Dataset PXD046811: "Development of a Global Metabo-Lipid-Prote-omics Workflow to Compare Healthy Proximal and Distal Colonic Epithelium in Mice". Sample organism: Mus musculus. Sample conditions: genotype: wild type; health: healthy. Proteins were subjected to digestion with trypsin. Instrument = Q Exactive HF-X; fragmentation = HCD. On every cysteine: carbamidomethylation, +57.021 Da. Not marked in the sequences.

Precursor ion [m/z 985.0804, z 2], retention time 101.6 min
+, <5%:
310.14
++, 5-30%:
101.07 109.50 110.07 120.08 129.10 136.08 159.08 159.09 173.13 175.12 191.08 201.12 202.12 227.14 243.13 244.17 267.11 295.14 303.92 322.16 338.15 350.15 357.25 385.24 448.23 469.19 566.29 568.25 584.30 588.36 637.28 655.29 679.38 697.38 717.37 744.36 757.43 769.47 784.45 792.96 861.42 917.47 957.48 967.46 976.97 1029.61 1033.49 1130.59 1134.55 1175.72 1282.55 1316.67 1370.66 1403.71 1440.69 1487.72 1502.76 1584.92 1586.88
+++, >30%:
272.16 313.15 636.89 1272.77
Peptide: SALLPSQPPPVAVNALGLPK
Posterior probability: 0.90
Other candidates: none close
Mods: none
Monoisotopic mass: 1968.1408 Da
Share of listed intensity explained: 51%
Bonds covered: 7 of 19
Protein match: Palladin (Palld, Q9ET54)
Residues: 863-882
Organism: Mus musculus
Precursor neutral mass: 1968.146 Da
Residues whose order the peaks leave open: S1-A2, P5-Q7, P9-G17, P19-K20
Marked peaks:
m/z 1272.77: y13
m/z 272.16: b3
m/z 636.89: y13^2
m/z 313.15: int PSQ
m/z 295.14: int PSQ-H2O
m/z 1584.92: y16
m/z 792.96: y16^2
m/z 1175.72: y12
m/z 385.24: b4
m/z 244.17: y2
m/z 129.10: y1-H2O
m/z 101.07: Imm-Q
m/z 588.36: y12^2
m/z 159.08: b2
m/z 679.38: b7-H2O
m/z 227.14: y2-NH3
m/z 697.38: b7
m/z 784.45: y16-NH3^2
m/z 357.25: y3